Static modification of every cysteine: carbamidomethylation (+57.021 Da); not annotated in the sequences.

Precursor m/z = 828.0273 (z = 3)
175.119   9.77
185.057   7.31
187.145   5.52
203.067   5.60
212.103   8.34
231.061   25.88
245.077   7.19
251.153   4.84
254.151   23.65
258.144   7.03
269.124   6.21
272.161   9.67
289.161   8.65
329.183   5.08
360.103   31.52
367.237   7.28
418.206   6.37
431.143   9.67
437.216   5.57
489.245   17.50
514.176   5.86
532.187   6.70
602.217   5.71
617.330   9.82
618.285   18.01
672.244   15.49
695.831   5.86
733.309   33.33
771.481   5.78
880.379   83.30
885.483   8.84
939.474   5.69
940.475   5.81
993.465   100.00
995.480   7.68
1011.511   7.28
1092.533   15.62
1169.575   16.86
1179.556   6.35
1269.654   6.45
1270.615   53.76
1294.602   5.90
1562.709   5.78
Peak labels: 175.119 -> y1 +R, 289.161 -> y2 +N, 418.206 -> y3 +E, 489.245 -> y4 +A, 618.285 -> y5 +E, 733.309 -> y6 +D, 880.379 -> y7 +F, 993.465 -> y8 +I, 1092.533 -> y9 +V, 1179.556 -> y10 +S, 695.831 -> y12²⁺ +PN, 1562.709 -> y14 +DG, 231.061 -> b2 +DD, 360.103 -> b3 +E, 431.143 -> b4 +A, 532.187 -> b5 +T, 514.176 -> b5-H2O, 672.244 -> b7-H2O, 203.067 -> a2, 212.103 -> int PN, 245.077 -> int DE, 258.144 -> int SAV, 269.124 -> int GPN
Candidate sequences:
1) DDEATSAVMDGPNSVIFDEAENR (firm)
Formula: C101H156N28O43S; Mass error: -0.0 ppm; Backbone bonds with an ion: 16 of 22; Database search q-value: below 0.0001; Neutral mass: 2481.060 Da

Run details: Species: Paracoccus denitrificans PD1222. Sample details: strain: PD1222; material: cells; time: mid-exponential phase; extract: SDS lysate, tryptic peptides (SP3). Proteolysis was carried out with trypsin. What were the spectra measured on? Q Exactive.